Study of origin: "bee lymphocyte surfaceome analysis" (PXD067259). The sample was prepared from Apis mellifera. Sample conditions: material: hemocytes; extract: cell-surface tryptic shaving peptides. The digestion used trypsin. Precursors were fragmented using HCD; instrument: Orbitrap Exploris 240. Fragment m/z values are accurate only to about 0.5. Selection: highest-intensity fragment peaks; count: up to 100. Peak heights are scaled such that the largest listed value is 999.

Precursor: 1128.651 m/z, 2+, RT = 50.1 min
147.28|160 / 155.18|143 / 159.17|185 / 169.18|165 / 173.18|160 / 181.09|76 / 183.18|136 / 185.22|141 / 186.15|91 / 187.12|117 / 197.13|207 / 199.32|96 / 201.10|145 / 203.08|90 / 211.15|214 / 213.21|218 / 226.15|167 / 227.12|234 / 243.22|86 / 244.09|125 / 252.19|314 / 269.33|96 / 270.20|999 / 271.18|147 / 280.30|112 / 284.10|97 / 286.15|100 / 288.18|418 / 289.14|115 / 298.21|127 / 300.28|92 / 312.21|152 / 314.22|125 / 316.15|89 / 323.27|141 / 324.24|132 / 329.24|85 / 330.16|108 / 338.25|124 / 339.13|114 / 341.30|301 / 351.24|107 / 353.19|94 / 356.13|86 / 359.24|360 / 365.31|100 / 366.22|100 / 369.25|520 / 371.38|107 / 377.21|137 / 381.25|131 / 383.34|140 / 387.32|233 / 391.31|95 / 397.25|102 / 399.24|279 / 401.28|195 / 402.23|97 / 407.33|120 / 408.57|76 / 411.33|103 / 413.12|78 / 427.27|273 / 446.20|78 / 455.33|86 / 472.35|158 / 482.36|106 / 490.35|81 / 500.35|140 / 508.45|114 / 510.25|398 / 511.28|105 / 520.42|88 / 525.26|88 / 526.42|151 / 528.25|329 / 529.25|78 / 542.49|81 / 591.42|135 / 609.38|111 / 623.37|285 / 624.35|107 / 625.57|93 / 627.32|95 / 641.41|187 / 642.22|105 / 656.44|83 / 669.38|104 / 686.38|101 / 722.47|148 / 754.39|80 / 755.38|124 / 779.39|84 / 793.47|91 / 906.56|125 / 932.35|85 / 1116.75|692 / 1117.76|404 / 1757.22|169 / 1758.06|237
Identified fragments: y1 at 147.28; y3 at 377.21; y4 at 490.35; y5 at 591.42; y7 at 793.47; y8 at 906.56; y10 at 1116.75; y16 at 1757.22; b2 at 187.12; b3 at 288.18; b4 at 387.32; b5 at 500.35; b2-H2O at 169.18; b3-H2O at 270.20; b4-H2O at 369.25; b5-H2O at 482.36; a2 at 159.17; a4 or y3-H2O at 359.24; a5 or y4-H2O at 472.35; y10 isotope at 1117.76
Sequence: VSTVIPVTETIPIITTTITEK
Reliability: 0.99
Chemical formula: C102H178N22O34
Calculated mass: 2255.2876 Da
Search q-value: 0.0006
Organism: Apis mellifera
Precursor neutral mass: 2255.287 Da
Specificity: one end was not made by the enzyme